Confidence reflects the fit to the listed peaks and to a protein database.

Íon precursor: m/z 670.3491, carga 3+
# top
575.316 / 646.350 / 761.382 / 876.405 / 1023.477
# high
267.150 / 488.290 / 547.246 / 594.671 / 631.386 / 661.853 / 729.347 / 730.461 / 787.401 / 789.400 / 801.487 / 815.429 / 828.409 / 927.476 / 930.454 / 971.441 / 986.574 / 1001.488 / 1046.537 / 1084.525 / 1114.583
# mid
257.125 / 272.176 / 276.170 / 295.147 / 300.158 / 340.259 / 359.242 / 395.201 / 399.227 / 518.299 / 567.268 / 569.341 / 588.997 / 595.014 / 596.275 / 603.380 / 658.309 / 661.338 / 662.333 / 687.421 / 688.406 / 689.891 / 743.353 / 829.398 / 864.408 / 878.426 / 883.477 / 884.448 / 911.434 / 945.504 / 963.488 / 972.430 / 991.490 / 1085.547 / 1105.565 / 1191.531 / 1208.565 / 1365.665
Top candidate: FKELIVAGQFDDASEIAR, 99%
Elemental formula: C90H141N23O29 | Error: -0.5 ppm | Bond coverage: 12 of 17 | Source protein: Methionine synthase (metH, Q1DAW7) | Protein's organism: Myxococcus xanthus | Residues the ladder does not order: F1-K2, E3-L4, G8-Q9, I16-R18
Interpreted peaks: 257.125 -> internal-AGQ | 276.170 -> b2+ | 359.242 -> y3+ | 488.290 -> y4+ | 518.299 -> b4+ | 567.268 -> y10-H2O++ | 575.316 -> y5+ | 596.275 -> y11-NH3++ | 631.386 -> b5+ | 646.350 -> y6+ | 730.461 -> b6+ | 761.382 -> y7+ | 801.487 -> b7+ | 876.405 -> y8+ | 986.574 -> b9+ | 1023.477 -> y9+ | 1191.531 -> y11-NH3+ | 1208.565 -> y11+

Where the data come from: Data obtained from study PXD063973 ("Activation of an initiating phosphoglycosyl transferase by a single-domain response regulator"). Source organism: Myxococcus xanthus DK 1622. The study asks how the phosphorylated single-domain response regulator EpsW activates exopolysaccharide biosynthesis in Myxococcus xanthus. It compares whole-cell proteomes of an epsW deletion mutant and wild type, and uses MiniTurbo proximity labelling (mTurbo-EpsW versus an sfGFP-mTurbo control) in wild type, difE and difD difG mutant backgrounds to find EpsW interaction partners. Peptides were produced with trypsin as the protease. Instrument and fragmentation method: Orbitrap Exploris 480, HCD.